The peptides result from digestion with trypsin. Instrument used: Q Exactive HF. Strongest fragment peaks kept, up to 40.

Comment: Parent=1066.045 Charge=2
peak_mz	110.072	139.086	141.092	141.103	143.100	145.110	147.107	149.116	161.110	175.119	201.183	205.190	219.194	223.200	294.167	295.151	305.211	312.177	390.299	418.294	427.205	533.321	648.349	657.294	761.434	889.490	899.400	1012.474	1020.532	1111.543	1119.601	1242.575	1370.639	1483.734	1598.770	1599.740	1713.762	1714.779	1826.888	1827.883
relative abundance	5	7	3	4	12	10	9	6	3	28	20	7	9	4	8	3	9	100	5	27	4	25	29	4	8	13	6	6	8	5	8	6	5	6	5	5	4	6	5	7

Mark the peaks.
* 175.119 = y1
* 312.177 = y2
* 427.205 = y3
* 657.294 = y5
* 899.400 = y7
* 1012.474 = y8
* 1111.543 = y9
* 1242.575 = y10
* 1370.639 = y11
* 1483.734 = y12
* 1598.770 = y13
* 1713.762 = y14
* 418.294 = b1
* 533.321 = b2
* 648.349 = b3
* 761.434 = b4
* 889.490 = b5
* 1020.532 = b6
* 1119.601 = b7
* 294.167 = y2-H2O
* 295.151 = y2-NH3
* 390.299 = a1
* 110.072 = imm(H)
* 305.211 = cleaved tag
* 1714.779 = y14 isotope

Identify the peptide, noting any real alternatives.
[+304.2054]-IDDLQMVLNQTEDHR
Posterior probability: 99%